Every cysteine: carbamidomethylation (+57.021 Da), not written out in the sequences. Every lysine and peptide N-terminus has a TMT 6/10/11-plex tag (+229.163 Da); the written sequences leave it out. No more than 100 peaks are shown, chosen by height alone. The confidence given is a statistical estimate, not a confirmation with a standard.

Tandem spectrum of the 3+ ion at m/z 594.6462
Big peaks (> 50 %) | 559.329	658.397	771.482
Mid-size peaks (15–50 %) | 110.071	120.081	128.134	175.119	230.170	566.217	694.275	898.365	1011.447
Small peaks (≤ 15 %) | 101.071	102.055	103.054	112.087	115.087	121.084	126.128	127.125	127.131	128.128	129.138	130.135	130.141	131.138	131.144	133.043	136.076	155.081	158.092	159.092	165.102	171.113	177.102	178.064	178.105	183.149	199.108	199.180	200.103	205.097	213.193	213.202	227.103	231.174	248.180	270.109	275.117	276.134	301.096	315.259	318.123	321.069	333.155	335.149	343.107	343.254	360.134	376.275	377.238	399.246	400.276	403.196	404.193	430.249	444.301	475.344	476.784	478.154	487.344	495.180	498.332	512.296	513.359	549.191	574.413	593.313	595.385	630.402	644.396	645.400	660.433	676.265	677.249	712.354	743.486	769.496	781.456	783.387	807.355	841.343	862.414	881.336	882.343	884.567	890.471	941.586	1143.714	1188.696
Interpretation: ITDVIIGFQACCR
Confidence: 0.99
Modified residues: only the fixed ones | Explained intensity: 81% | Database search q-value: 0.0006 | Source protein: Myosin-9 (MYH9, P35579) | Residues: 779-791 | Protein's organism: Homo sapiens | Observed mass: 1780.917 Da
Ion assignments: [(175.119, "y1"), (335.149, "y2"), (495.180, "y3"), (566.217, "y4"), (694.275, "y5"), (841.343, "y6"), (898.365, "y7"), (1011.447, "y8"), (343.254, "b1"), (444.301, "b2"), (559.329, "b3"), (658.397, "b4"), (771.482, "b5"), (884.567, "b6"), (941.586, "b7"), (158.092, "y1-NH3"), (318.123, "y2-NH3"), (478.154, "y3-NH3"), (549.191, "y4-NH3"), (677.249, "y5-NH3"), (881.336, "y7-NH3"), (315.259, "a1"), (630.402, "a4"), (743.486, "a5"), (171.113, "int IG"), (177.102, "int GF-CO"), (200.103, "int QA"), (205.097, "int GF"), (276.134, "int FQ"), (321.069, "int CC"), (333.155, "int GFQ"), (360.134, "int QAC"), (404.193, "int GFQA"), (101.071, "Imm-Q"), (112.087, "Imm-R-NH3"), (120.081, "Imm-F"), (133.043, "Imm-C(cam)"), (230.170, "cleaved tag"), (126.128, "reporter ion"), (127.125, "reporter ion"), (127.131, "reporter ion"), (128.128, "reporter ion"), (128.134, "reporter ion"), (129.138, "reporter ion"), (130.135, "reporter ion"), (130.141, "reporter ion"), (131.138, "reporter ion"), (131.144, "reporter ion"), (121.084, "Imm-F iso1"), (178.105, "int GF-CO iso1"), (231.174, "cleaved tag iso1")]

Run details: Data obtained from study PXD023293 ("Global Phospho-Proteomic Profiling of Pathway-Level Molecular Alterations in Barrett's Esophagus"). Species: Homo sapiens. Recorded for this sample: material: esophageal biopsy; multiplexed: Barrett's esophagus, paired adjacent normal and non-Barrett's control biopsies. Proteins were cut into peptides with trypsin. Analysis was carried out on Q Exactive HF-X. Note that fragments of known charge are reported as if singly charged.